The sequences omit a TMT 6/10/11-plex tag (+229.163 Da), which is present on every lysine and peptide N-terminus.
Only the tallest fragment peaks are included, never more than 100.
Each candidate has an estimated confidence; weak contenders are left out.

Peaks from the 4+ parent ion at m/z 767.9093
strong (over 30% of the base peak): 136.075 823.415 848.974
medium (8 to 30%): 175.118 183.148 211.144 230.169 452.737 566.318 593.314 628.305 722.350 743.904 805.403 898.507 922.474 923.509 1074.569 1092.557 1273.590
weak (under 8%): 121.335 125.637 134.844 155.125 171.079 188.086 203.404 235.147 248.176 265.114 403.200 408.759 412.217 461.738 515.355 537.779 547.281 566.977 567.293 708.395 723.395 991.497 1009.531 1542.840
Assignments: 175.118 = y1, 408.759 = y4^2+, 708.395 = y9^2+, 743.904 = y10^2+, 848.974 = y12^2+, 566.318 = y12^3+, 898.507 = y13^2+, 593.314 = b3, 722.350 = b4, 823.415 = b5, 922.474 = b6, 515.355 = y2-17, 805.403 = b5-18, 991.497 = b7-18, 1092.557 = b8-18, 183.148 = PL-28 internal, 211.144 = PL internal, 136.075 = immonium Y, 230.169 = intact tag
Candidates, best first:
#1 TFDETVSTYVPLAQQVEDFHKR (probable)
Elemental formula: C133[13C]8H216N32[15N]2O42 | Monoisotopic mass: 3067.6020 Da | Mass error: +2.0 ppm | Source protein: Targeting protein for Xklp2 (TPX2, Q9ULW0) | Measured neutral mass: 3067.608 Da

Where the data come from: Organisms in this study: Homo sapiens and Rattus norvegicus. Digestion: Arg-C. Instrument = Orbitrap Fusion Lumos; fragmentation = HCD.